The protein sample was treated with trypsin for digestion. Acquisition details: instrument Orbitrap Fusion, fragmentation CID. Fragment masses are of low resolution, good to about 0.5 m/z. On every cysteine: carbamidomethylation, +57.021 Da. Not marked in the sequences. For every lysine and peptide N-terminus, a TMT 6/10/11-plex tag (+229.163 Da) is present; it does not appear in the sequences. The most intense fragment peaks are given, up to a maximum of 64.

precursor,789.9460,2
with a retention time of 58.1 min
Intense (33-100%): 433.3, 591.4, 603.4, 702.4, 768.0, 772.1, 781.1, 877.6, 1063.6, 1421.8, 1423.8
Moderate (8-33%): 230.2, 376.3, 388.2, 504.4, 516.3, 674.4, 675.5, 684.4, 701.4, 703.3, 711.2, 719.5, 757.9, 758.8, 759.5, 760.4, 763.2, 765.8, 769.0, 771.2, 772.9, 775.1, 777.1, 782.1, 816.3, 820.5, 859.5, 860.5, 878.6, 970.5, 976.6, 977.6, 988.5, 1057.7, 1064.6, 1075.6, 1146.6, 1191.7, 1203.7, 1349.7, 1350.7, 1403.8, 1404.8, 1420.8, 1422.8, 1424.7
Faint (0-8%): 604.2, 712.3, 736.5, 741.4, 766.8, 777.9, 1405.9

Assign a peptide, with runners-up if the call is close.
GTQSVGTQSAGK
Match confidence: 0.99

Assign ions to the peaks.
y_1	376.3
b_2	388.2
y_2	433.3
y_3	504.4
b_3	516.3
y_4	591.4
b_4	603.4
b_4 iso1	604.2
a_5	674.4
b_5-H2O	684.4
y_5-H2O	701.4
b_5	702.4
b_5 iso1	703.3
y_5	719.5
b_6-H2O	741.4
b_6	759.5
b_6 iso1	760.4
prec-H2O(2+)	781.1
y_6	820.5
y_7-H2O	859.5
b_7	860.5
y_7	877.6
y_7 iso1	878.6
b_8-H2O	970.5
y_8	976.6
y_8 iso1	977.6
b_8	988.5
y_9	1063.6
y_9 iso1	1064.6
b_9	1075.6
b_10	1146.6
y_10	1191.7
b_11	1203.7

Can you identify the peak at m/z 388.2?
Ion b_2 is the peak at m/z 388.2: the first 2 residues (GT), charge 1+.

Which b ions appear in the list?
b2, b3, b4, b5, b6, b7, b8, b9, b10 and b11.

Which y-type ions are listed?
y1, y2, y3, y4, y5, y6, y7, y8, y9 and y10.

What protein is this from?
E3 SUMO-protein ligase RanBP2 (RANBP2, P49792), residues 2881 to 2892.